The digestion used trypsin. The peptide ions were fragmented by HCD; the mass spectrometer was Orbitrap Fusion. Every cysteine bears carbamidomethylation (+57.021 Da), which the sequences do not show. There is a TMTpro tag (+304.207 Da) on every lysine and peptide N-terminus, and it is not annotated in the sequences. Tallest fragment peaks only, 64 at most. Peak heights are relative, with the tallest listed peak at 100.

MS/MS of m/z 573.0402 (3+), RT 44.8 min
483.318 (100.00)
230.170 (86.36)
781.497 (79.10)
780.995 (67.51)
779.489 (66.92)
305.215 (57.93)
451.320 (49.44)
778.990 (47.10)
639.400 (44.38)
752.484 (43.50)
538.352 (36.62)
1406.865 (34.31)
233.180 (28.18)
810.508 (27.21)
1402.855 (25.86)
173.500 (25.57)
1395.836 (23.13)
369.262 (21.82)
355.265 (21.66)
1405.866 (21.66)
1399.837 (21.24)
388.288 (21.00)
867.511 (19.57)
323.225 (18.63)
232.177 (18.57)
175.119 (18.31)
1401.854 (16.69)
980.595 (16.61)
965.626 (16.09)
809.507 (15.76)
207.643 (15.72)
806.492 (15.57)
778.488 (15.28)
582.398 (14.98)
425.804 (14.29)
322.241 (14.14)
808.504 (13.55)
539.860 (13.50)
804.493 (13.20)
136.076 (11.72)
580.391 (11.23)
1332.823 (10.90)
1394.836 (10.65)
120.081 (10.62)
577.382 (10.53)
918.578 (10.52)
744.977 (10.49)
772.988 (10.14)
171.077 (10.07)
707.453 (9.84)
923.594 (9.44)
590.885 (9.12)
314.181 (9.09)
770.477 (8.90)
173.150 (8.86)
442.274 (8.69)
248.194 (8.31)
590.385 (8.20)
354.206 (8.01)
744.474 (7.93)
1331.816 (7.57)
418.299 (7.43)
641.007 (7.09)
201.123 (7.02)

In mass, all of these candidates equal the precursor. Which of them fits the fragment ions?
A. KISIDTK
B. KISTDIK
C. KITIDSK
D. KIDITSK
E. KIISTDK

D: KIDITSK. Matching b and y ions: 5 for A, 5 for B, 7 for C, 12 for D and 5 for E.

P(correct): 99%
Annotation: 451.320 = y1, 538.352 = y2, 639.400 = y3, 752.484 = y4, 867.511 = y5, 980.595 = y6, 369.262 = b1 2+, 425.804 = b2 2+, 965.626 = b3, 483.318 = b3 2+, 539.860 = b4 2+, 590.385 = b5 2+, 305.215 = intact tag, 590.885 = b5 2+ 13C